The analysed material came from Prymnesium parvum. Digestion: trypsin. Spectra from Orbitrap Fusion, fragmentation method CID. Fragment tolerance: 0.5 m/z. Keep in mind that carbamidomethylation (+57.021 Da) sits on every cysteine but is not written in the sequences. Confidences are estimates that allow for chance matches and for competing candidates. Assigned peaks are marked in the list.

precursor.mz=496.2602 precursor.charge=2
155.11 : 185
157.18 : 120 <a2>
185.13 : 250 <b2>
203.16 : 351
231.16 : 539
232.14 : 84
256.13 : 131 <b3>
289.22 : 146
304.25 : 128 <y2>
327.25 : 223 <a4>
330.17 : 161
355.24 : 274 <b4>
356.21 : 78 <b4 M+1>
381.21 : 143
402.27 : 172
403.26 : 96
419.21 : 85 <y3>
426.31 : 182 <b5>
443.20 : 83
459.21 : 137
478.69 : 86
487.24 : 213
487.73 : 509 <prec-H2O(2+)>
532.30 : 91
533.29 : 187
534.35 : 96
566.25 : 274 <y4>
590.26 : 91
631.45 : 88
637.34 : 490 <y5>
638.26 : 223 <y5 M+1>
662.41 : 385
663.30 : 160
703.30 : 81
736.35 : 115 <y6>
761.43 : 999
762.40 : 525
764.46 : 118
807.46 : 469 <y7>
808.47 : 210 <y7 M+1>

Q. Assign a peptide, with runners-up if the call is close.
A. LAAVAFDER - 99%

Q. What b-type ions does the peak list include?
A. b2, b3, b4 and b5.

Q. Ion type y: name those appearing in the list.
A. y2, y3, y4, y5, y6 and y7.